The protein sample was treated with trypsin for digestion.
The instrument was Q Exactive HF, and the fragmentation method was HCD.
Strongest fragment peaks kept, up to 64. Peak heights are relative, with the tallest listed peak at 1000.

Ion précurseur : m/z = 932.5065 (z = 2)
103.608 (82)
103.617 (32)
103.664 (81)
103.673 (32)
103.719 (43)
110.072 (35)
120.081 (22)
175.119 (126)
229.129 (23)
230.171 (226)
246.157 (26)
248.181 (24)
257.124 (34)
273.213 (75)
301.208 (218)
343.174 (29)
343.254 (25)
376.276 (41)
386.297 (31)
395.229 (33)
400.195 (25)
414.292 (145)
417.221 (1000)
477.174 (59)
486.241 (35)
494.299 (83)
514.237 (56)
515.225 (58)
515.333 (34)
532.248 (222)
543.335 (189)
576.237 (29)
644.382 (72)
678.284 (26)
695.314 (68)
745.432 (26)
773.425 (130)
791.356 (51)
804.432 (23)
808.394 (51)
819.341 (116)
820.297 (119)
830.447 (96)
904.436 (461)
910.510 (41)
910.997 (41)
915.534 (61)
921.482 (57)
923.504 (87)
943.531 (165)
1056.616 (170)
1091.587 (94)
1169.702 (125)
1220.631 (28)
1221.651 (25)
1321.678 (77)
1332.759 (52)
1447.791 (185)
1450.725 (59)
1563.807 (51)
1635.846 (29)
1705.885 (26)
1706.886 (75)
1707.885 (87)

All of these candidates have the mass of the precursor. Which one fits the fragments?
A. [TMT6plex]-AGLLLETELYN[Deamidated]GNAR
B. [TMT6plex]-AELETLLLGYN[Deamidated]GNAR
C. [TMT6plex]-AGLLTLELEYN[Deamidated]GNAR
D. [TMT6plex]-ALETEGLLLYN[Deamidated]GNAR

[TMT6plex]-ALETEGLLLYN[Deamidated]GNAR, option D.

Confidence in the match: high, 99%
Fragment ions: 175.12 y_1, 229.13 y_2-NH3, 230.17 intact tag, 246.16 y_2, 273.21 a_1, 301.21 b_1, 343.17 y_3-NH3, 386.30 a_2, 400.20 y_4-NH3, 414.29 b_2, 417.22 y_4, 515.23 y_5-NH3, 532.25 y_5, 543.34 b_3, 644.38 b_4, 678.28 y_6-NH3, 695.31 y_6, 745.43 a_5, 773.43 b_5, 808.39 y_7, 830.45 b_6, 915.53 a_7, 921.48 y_8, 923.50 precursor-H2O++, 943.53 b_7, 1056.62 b_8, 1091.59 y_10, 1169.70 b_9, 1220.63 y_11, 1321.68 y_12, 1332.76 b_10, 1447.79 b_11, 1450.73 y_13, 1563.81 y_14